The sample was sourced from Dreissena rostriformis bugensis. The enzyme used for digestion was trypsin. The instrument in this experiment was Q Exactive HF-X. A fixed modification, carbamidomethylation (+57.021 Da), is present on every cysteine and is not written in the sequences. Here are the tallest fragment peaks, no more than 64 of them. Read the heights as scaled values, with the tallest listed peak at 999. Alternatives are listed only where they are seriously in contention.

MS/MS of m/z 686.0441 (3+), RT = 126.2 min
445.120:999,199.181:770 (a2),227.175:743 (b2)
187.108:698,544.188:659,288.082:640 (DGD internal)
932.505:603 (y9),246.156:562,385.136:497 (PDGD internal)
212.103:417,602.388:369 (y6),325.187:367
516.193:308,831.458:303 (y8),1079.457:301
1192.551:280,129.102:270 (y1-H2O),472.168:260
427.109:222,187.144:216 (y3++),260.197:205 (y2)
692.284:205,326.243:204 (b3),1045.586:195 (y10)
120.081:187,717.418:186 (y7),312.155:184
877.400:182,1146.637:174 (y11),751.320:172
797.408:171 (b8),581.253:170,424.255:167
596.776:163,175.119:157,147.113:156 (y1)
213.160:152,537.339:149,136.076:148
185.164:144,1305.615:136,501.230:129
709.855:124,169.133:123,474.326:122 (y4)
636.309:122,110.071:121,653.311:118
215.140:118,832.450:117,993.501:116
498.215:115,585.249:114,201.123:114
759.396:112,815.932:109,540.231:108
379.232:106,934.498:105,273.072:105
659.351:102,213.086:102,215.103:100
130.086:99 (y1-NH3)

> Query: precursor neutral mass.
2055.110 Da, calculated as (m/z − 1.00728) × 3.

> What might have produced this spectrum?
LLVSPDGDITITNDGATILK, probability 99%